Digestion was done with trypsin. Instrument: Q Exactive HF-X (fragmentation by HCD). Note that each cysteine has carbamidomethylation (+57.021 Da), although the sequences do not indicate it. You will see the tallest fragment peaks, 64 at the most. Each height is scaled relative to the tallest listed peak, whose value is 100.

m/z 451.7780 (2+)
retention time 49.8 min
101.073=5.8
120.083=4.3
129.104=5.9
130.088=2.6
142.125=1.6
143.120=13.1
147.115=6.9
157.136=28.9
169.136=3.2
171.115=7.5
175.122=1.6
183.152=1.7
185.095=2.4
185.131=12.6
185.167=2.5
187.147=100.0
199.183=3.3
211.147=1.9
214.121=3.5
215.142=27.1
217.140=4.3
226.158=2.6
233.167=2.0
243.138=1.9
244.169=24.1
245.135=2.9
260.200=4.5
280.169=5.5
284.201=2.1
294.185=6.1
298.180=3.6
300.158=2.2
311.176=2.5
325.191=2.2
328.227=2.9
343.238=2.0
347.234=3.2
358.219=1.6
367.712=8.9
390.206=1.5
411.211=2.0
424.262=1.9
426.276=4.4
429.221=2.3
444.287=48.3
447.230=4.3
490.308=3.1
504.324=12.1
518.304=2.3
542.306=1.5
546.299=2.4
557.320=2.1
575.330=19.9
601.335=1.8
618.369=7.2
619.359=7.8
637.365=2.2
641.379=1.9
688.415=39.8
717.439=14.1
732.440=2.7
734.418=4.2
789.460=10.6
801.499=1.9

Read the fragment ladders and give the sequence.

Converting the precursor at m/z 451.7780 (2+) to neutral mass gives 901.541 Da.

y series, read from the C-terminus, beginning at water plus a proton (19.018):
y1 147.115: +128.097 = K
y2 244.169: +97.054 = P
y3 343.238: +99.069 = V
y4 490.308: +147.070 = F
y5 619.359: +129.051 = E
y6 732.440: +113.081 = L/I
y7 789.460: +57.020 = G
Interval from the last y ion to the full peptide (MH+): 113.09 = L/I

b series from the N-terminal end, starting value H+ (1.007):
b2 171.115: +170.108 = tentatively A + V, or G + L/I, order unknown
b3 284.201: +113.086 = L/I

The peptide assignment is LGIEFVPK, for which the calculated mass is 901.527 Da. Note that the steps do not separate L from I.

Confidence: 0.99
Explained peaks:
y_1	147.115
y_2	244.169
y_3	343.238
y_4	490.308
y_5	619.359
y_6	732.440
y_7	789.460
b_2	171.115
b_3	284.201
y_1-H2O	129.104
y_1-NH3	130.088
y_2-H2O	226.158
b_5-H2O	542.306
b_6-H2O	641.379
a_2	143.120
immonium F	120.083